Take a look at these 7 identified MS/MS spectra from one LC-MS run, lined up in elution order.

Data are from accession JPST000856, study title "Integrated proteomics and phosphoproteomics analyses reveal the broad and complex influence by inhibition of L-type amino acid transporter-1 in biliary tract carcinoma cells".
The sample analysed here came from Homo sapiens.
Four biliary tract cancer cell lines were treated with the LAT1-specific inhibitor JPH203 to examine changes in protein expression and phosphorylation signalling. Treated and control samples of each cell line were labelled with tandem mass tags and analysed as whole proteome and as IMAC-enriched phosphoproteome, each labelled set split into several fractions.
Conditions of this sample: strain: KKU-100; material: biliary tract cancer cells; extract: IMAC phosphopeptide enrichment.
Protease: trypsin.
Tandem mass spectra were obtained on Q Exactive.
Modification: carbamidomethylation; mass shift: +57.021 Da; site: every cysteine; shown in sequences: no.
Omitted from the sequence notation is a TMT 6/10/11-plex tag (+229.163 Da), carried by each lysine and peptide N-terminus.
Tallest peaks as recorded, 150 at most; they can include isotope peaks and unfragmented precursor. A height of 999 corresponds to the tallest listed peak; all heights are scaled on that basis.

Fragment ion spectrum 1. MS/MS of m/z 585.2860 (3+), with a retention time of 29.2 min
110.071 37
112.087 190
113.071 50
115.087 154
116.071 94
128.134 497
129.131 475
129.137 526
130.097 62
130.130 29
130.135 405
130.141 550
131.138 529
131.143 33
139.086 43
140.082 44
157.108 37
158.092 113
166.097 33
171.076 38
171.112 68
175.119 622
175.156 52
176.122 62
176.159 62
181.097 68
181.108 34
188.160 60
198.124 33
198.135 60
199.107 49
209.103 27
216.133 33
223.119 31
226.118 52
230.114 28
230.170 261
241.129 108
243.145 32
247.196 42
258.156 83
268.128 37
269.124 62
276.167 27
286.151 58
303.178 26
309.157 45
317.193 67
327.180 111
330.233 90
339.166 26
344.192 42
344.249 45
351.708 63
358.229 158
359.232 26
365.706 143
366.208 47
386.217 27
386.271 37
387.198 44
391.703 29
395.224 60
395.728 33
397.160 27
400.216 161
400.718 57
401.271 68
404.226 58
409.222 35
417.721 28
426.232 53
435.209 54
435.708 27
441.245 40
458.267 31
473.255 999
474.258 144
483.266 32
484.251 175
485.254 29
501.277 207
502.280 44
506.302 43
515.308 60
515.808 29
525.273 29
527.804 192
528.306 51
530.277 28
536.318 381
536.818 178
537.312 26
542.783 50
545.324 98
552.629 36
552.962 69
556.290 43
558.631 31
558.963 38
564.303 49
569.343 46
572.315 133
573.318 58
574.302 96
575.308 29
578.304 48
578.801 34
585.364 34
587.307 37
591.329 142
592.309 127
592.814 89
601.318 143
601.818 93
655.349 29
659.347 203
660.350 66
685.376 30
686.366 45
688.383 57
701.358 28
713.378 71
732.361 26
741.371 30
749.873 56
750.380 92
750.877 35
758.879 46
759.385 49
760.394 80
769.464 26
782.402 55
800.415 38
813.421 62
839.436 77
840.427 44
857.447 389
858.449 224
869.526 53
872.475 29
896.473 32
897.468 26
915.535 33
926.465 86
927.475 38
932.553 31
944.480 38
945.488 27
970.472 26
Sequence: QDTRS(+79.97)PTSAPTQR (99%)
Explained intensity: 65%
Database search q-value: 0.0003
Stretches of unproven order: none
Assigned peaks: 473.26 (b2+); 175.12 (y1+); 130.14 (tag reporter); 131.14 (tag reporter); 129.14 (tag reporter); 128.13 (tag reporter); 129.13 (tag reporter); 130.14 (tag reporter); 857.45 (y8+); 230.17 (tag ion); 858.45 (y8+ isotope); 501.28 (y4+); 659.35 (y6+); 112.09 (immonium R-NH3); 484.25 (y4-NH3+); 400.22 (b5-H3PO4++); 358.23 (b1+); 474.26 (b2+ isotope); 365.71 (b4++); 572.32 (y5+); 592.31 (y11-H3PO4++); 158.09 (y1-NH3+); 574.30 (b3+); 330.23 (a1+); 592.81 (y11-H3PO4++ isotope); 926.47 (y9-H3PO4+); 258.16 (int. TR); 760.39 (y7+); 839.44 (y8-H2O+); 713.38 (b4-NH3+); 552.96 (precursor-H3PO4+++ isotope); 181.10 (int. PT-H2O); 171.11 (int. PT-CO); 660.35 (y6+ isotope); 176.12 (y1+ isotope); 286.15 (y2-NH3+); 404.23 (y3+); 573.32 (y5+ isotope); 400.72 (b5-H3PO4++ isotope); 542.78 (b8-H3PO4++); 199.11 (int. PT); 578.30 (b9-H3PO4++); 366.21 (b4++ isotope); 387.20 (y3-NH3+); 502.28 (y4+ isotope); 840.43 (y8-NH3+); 556.29 (b3-H2O+); 927.48 (y9-H3PO4+ isotope); 157.11 (y1-H2O+); 552.63 (precursor-H3PO4+++); 578.80 (b9-H3PO4++ isotope); 131.14 (tag reporter); 896.47 (b6-H3PO4+); 483.27 (y4-H2O+); 130.13 (tag reporter); 575.31 (b3+ isotope); 485.25 (y4-NH3+ isotope); 230.11 (int. TQ); 386.22 (y3-H2O+); 303.18 (y2+); 359.23 (b1+ isotope); 897.47 (b6-H3PO4+ isotope)

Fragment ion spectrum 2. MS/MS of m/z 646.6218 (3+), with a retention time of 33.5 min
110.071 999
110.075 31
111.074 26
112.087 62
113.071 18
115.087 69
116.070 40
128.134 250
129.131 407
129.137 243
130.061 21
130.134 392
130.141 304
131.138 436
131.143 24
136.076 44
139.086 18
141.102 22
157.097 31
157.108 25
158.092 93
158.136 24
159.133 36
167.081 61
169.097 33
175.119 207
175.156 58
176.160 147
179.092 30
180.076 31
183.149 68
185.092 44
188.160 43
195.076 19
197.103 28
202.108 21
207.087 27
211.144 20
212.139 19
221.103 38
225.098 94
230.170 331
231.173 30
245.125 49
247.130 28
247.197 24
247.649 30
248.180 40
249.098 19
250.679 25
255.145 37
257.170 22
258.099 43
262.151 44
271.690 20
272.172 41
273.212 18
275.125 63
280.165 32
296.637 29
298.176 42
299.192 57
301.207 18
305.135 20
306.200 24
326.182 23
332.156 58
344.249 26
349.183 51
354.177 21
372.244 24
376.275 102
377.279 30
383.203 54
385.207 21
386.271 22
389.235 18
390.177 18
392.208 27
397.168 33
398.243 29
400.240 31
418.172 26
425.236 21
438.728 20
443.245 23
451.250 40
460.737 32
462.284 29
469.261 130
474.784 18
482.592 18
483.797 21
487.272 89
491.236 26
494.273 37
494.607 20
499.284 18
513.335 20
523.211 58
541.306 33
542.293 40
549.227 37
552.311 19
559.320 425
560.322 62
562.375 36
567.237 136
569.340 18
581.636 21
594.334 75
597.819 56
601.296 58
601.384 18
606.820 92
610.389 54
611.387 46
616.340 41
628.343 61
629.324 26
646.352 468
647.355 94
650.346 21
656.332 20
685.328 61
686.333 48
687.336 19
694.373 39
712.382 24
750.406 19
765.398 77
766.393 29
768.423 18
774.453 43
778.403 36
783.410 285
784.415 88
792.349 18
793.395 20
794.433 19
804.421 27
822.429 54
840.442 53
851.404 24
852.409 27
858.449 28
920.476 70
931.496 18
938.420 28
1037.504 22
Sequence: S(+79.97)TSPAGQHHS(+79.97)PISSR (95%)
Explained intensity: 57%
Stretches of unproven order: T2-Q7, H8-S10, P11-I12
Assigned peaks: 110.07 (immonium H); 131.14 (tag reporter); 559.32 (y5+); 129.13 (tag reporter); 130.13 (tag reporter); 230.17 (tag ion); 130.14 (tag reporter); 128.13 (tag reporter); 129.14 (tag reporter); 175.12 (y1+); 567.24 (b3-H2O+); 158.09 (y1-NH3+); 487.27 (b3-H3PO4+); 765.40 (y7-H3PO4+); 183.15 (int. PI-CO); 275.13 (int. HH); 112.09 (immonium R-NH3); 560.32 (y5+ isotope); 167.08 (int. SP-H2O); 628.34 (y6-H3PO4+); 332.16 (y3-NH3+); 383.20 (y7-H3PO4++); 840.44 (b7-H3PO4+); 349.18 (y3+); 245.13 (y2-NH3+); 262.15 (y2+); 185.09 (int. SP); 298.18 (int. PIS); 542.29 (y5-NH3+); 169.10 (int. PA); 397.17 (b1+); 541.31 (y5-H2O+); 280.17 (y5++); 400.24 (b2-H3PO4+); 157.10 (int. SP-CO); 231.17 (tag ion isotope); 247.13 (int. HH-CO); 938.42 (b7+); 111.07 (immonium H isotope); 491.24 (int. PAGQH); 157.11 (y1-H2O+); 131.14 (tag reporter); 712.38 (b6-H3PO4+); 141.10 (int. PA-CO); 385.21 (int. PISS); 354.18 (int. PAGQ); 211.14 (int. PI); 792.35 (b6-H2O+)

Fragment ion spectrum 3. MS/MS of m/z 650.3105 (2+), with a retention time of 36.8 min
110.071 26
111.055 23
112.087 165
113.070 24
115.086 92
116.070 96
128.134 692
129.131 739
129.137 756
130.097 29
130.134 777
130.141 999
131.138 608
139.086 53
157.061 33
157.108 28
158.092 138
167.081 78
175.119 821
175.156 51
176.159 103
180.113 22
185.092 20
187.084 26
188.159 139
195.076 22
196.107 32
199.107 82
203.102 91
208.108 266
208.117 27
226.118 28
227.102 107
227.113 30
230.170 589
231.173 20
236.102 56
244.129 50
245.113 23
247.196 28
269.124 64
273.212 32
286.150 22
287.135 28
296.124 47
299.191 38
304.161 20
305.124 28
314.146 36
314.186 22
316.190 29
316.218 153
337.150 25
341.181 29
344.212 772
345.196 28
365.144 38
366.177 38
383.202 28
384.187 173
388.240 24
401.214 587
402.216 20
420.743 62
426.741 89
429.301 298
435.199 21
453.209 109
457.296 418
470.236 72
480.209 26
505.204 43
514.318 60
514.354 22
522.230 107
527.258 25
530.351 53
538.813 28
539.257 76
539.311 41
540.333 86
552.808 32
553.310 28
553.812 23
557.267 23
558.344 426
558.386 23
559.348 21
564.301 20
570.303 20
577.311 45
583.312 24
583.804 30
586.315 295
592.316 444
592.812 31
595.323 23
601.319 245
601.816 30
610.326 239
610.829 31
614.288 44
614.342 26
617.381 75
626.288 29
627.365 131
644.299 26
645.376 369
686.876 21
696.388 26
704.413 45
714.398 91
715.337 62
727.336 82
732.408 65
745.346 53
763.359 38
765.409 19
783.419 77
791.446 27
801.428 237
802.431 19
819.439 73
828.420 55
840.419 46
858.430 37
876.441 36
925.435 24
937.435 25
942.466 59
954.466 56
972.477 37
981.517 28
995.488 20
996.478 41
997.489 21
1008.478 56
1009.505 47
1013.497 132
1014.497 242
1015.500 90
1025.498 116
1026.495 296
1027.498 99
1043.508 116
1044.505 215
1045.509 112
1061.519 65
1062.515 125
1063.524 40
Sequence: NITSSS(+79.97)PER (99%)
Explained intensity: 62%
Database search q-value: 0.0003
Stretches of unproven order: none
Assigned peaks: 130.14 (tag reporter); 175.12 (y1+); 130.13 (tag reporter); 344.21 (b1+); 129.14 (tag reporter); 129.13 (tag reporter); 128.13 (tag reporter); 131.14 (tag reporter); 230.17 (tag ion); 401.21 (y3+); 558.34 (b3+); 457.30 (b2+); 645.38 (b4+); 429.30 (a2+); 601.32 (precursor-H3PO4++); 801.43 (b6-H3PO4+); 384.19 (y3-NH3+); 112.09 (immonium R-NH3); 316.22 (a1+); 158.09 (y1-NH3+); 627.37 (b4-H2O+); 227.10 (int. PE); 714.40 (b5-H2O+); 540.33 (b3-H2O+); 199.11 (int. PE-CO); 617.38 (a4+); 470.24 (y4-H3PO4+); 732.41 (b5+); 745.35 (y7-H3PO4+); 530.35 (a3+); 704.41 (a5+); 858.43 (y8-H3PO4+); 601.82 (precursor-H3PO4++ isotope); 287.14 (y2-NH3+); 157.11 (y1-H2O+); 383.20 (y3-H2O+); 644.30 (y6-H3PO4+); 557.27 (y5-H3PO4+); 286.15 (y2-H2O+); 559.35 (b3+ isotope); 304.16 (y2+); 402.22 (y3+ isotope); 231.17 (tag ion isotope); 802.43 (b6-H3PO4+ isotope)

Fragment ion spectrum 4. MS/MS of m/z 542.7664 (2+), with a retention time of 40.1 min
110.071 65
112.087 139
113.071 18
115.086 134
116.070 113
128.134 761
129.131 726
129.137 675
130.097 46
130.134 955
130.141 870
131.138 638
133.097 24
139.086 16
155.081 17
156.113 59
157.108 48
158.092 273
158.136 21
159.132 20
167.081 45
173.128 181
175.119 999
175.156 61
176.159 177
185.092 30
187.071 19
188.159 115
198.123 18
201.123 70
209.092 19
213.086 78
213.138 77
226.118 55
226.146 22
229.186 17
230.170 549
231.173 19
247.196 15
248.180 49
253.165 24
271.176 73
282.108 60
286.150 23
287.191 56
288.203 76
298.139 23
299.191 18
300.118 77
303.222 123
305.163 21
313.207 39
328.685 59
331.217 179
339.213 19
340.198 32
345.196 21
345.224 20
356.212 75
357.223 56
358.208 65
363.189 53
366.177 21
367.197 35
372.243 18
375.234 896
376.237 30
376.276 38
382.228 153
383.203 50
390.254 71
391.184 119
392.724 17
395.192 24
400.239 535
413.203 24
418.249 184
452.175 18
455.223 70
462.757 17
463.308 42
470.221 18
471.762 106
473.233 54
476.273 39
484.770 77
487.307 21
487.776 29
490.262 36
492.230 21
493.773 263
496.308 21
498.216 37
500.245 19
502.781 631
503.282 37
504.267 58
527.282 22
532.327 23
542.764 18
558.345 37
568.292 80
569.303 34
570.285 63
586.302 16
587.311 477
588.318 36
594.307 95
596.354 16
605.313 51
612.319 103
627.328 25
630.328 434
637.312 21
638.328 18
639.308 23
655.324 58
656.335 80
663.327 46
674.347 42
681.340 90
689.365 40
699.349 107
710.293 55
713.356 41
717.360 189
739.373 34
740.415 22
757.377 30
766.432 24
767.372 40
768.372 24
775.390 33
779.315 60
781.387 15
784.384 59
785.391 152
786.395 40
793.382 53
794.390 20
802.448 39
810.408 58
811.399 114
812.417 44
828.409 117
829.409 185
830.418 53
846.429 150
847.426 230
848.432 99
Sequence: TS(+79.97)PDSLR (99%)
Explained intensity: 60%
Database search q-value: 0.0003
Stretches of unproven order: none
Assigned peaks: 175.12 (y1+); 130.13 (tag reporter); 375.23 (y3+); 130.14 (tag reporter); 128.13 (tag reporter); 129.13 (tag reporter); 129.14 (tag reporter); 131.14 (tag reporter); 230.17 (tag ion); 400.24 (b2-H3PO4+); 587.31 (y5+); 158.09 (y1-NH3+); 493.77 (precursor-H3PO4++); 331.22 (b1+); 112.09 (immonium R-NH3); 303.22 (a1+); 699.35 (b5-H3PO4+); 612.32 (b4-H3PO4+); 656.34 (y6-H3PO4+); 300.12 (int. PDS); 288.20 (y2+); 271.18 (y2-NH3+); 358.21 (y3-NH3+); 570.29 (y5-NH3+); 282.11 (int. PDS-H2O); 779.32 (b5-H2O+); 357.22 (y3-H2O+); 710.29 (b4+); 473.23 (y4-NH3+); 157.11 (y1-H2O+); 498.22 (b2+); 588.32 (y5+ isotope); 490.26 (y4+); 569.30 (y5-H2O+); 376.24 (y3+ isotope); 413.20 (int. PDSL); 231.17 (tag ion isotope); 470.22 (a2+); 542.76 (precursor++)

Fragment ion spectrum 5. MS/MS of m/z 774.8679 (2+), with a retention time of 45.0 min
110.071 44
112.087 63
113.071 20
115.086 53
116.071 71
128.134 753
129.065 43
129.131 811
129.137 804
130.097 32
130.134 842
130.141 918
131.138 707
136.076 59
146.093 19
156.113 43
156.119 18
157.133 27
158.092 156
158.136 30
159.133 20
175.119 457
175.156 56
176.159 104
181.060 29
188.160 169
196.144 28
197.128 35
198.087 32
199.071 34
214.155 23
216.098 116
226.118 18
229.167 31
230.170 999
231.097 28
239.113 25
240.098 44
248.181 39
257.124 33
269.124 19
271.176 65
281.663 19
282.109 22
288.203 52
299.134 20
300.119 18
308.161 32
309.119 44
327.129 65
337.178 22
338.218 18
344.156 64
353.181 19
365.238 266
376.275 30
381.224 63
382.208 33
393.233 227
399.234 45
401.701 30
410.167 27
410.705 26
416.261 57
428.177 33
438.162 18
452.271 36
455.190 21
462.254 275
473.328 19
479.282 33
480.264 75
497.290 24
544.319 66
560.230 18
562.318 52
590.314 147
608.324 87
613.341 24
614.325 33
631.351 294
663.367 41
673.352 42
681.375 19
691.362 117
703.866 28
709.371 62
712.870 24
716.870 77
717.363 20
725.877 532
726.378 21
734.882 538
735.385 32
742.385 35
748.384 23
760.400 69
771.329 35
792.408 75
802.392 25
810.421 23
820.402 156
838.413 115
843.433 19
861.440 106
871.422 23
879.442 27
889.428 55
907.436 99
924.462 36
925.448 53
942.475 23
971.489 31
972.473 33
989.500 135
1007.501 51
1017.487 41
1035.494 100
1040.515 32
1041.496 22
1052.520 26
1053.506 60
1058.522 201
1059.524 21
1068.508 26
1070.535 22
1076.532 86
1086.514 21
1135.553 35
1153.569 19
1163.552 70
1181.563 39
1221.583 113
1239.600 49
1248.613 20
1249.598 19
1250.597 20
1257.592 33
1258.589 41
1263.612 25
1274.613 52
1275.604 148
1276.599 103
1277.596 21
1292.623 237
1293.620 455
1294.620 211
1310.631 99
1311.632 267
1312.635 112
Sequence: YS(+79.97)QTESQQIR (99%)
Explained intensity: 62%
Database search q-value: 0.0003
Stretches of unproven order: none
Assigned peaks: 230.17 (tag ion); 130.14 (tag reporter); 130.13 (tag reporter); 129.13 (tag reporter); 129.14 (tag reporter); 128.13 (tag reporter); 131.14 (tag reporter); 725.88 (precursor-H3PO4++); 175.12 (y1+); 631.35 (y5+); 462.25 (b2-H3PO4+); 365.24 (a1+); 393.23 (b1+); 1058.52 (y9-H3PO4+); 820.40 (b5-H3PO4+); 158.09 (y1-NH3+); 590.31 (b3-H3PO4+); 989.50 (y8+); 691.36 (b4-H3PO4+); 861.44 (y7+); 1035.49 (b7-H3PO4+); 907.44 (b6-H3PO4+); 1163.55 (b8-H3PO4+); 760.40 (y6+); 544.32 (y4+); 271.18 (y2-NH3+); 344.16 (int. SQQ); 112.09 (immonium R-NH3); 136.08 (immonium Y); 416.26 (y3+); 288.20 (y2+); 399.23 (y3-NH3+); 742.39 (y6-H2O+); 771.33 (b4-H2O+); 972.47 (y8-NH3+); 614.33 (y5-NH3+); 971.49 (y8-H2O+); 613.34 (y5-H2O+); 1059.52 (y9-H3PO4+ isotope); 726.38 (precursor-H3PO4++ isotope); 843.43 (y7-H2O+); 560.23 (b2+)

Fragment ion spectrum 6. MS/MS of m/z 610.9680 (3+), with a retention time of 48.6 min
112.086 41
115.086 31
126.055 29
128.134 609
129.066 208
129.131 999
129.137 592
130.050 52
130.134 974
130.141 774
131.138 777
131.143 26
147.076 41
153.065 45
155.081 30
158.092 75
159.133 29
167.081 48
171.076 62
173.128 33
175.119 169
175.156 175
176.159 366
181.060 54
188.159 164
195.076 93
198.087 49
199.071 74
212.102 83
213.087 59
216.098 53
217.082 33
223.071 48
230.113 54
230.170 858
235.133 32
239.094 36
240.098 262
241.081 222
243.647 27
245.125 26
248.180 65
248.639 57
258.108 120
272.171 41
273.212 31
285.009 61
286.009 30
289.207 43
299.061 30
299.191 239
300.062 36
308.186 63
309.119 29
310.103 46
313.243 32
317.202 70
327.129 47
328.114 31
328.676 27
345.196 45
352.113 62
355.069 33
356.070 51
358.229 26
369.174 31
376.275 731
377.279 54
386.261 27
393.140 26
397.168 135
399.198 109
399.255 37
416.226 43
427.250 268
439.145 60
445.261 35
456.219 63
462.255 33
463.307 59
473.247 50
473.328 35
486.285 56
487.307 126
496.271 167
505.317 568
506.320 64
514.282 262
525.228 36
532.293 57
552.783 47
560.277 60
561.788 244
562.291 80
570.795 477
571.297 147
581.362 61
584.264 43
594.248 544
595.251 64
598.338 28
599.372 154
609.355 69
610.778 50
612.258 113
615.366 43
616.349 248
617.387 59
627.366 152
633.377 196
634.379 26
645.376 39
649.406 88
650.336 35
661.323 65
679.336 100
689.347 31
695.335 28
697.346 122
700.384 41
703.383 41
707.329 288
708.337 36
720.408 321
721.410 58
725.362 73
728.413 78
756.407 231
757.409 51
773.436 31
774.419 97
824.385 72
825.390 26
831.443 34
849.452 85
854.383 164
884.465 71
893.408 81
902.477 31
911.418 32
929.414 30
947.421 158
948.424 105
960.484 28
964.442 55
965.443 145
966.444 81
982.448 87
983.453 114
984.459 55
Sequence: S(+79.97)QSIEQESQEK (95%); SQS(+79.97)IEQESQEK (5%)
Explained intensity: 57%
Stretches of unproven order: S3-E5
Assigned peaks under the best match: 129.13 (tag reporter); 130.13 (tag reporter); 230.17 (tag ion); 131.14 (tag reporter); 130.14 (tag reporter); 376.28 (y1+); 128.13 (tag reporter); 129.14 (tag reporter); 505.32 (y2+); 594.25 (b3-H2O+); 720.41 (y4+); 707.33 (b4-H2O+); 427.25 (b2-H3PO4+); 514.28 (b3-H3PO4+); 616.35 (y3-NH3+); 756.41 (b5-H3PO4+); 633.38 (y3+); 854.38 (b5+); 627.37 (b4-H3PO4+); 397.17 (b1+); 487.31 (y2-H2O+); 982.45 (b6+); 849.45 (y5+); 884.47 (b6-H3PO4+); 506.32 (y2+ isotope); 595.25 (b3-H2O+ isotope); 308.19 (y3-H2O++); 721.41 (y4+ isotope); 964.44 (b6-H2O+); 377.28 (y1+ isotope); 757.41 (b5-H3PO4+ isotope); 615.37 (y3-H2O+); 416.23 (y5-H2O++); 584.26 (a3+); 703.38 (y4-NH3+); 525.23 (b2+); 708.34 (b4-H2O+ isotope); 831.44 (y5-H2O+); 369.17 (a1+); 960.48 (y6-NH3+); 131.14 (tag reporter); 634.38 (y3+ isotope)

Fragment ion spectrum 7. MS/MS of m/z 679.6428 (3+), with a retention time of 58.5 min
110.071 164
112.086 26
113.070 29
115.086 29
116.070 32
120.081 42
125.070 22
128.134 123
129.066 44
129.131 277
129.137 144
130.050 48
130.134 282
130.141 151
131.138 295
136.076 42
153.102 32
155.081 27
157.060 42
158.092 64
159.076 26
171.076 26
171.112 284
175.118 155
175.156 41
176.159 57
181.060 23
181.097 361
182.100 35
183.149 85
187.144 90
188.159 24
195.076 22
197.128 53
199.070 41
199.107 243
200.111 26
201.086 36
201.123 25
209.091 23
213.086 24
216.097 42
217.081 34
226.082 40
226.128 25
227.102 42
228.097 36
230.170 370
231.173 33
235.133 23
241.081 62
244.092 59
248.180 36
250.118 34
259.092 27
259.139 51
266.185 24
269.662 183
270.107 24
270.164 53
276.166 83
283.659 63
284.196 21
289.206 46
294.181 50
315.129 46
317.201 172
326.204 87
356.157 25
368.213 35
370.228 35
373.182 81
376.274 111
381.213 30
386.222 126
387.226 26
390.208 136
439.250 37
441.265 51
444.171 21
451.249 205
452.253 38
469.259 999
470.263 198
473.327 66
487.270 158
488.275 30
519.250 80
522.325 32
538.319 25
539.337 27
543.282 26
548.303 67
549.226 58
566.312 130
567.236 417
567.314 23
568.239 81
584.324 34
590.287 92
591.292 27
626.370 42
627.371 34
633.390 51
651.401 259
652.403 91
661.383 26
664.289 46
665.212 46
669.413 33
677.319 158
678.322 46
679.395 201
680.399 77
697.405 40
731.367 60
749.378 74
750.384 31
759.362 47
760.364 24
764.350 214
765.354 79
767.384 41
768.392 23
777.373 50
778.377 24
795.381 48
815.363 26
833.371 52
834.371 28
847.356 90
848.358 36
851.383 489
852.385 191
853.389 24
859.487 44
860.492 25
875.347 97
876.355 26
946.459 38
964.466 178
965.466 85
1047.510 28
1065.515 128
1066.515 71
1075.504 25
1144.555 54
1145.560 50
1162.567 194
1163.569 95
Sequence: SS(+79.97)T(+79.97)PLPTISSSAENTR (85%); SS(+79.97)TPLPT(+79.97)ISSSAENTR (10%)
Explained intensity: 46%
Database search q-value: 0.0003
Stretches of unproven order: S2-T3, P4-L5
Assigned peaks under the best match: 851.38 (y8+); 567.24 (b3-H3PO4+); 230.17 (tag ion); 131.14 (tag reporter); 130.13 (tag reporter); 129.13 (tag reporter); 764.35 (y7+); 1162.57 (y11+); 852.39 (y8+ isotope); 964.47 (y9+); 317.20 (b1+); 677.32 (y6+); 175.12 (y1+); 130.14 (tag reporter); 129.14 (tag reporter); 390.21 (y3+); 1065.52 (y10+); 386.22 (b2-H3PO4+); 128.13 (tag reporter); 875.35 (b5+); 1163.57 (y11+ isotope); 590.29 (y5+); 847.36 (a5+); 965.47 (y9+ isotope); 276.17 (y2+); 373.18 (y3-NH3+); 568.24 (b3-H3PO4+ isotope); 519.25 (y4+); 765.35 (y7+ isotope); 1066.52 (y10+ isotope); 158.09 (y1-NH3+); 1144.56 (y11-H2O+); 833.37 (y8-H2O+); 259.14 (y2-NH3+); 1145.56 (y11-H2O+ isotope); 289.21 (a1+); 315.13 (int. AEN); 664.29 (b4-H3PO4+); 678.32 (y6+ isotope); 665.21 (b3+); 946.46 (y9-H2O+); 848.36 (a5+ isotope); 231.17 (tag ion isotope); 522.33 (int. PLPTI); 834.37 (y8-H2O+ isotope); 1047.51 (y10-H2O+); 591.29 (y5+ isotope); 112.09 (immonium R-NH3); 387.23 (b2-H3PO4+ isotope); 876.36 (b5+ isotope); 853.39 (y8+ 2nd isotope)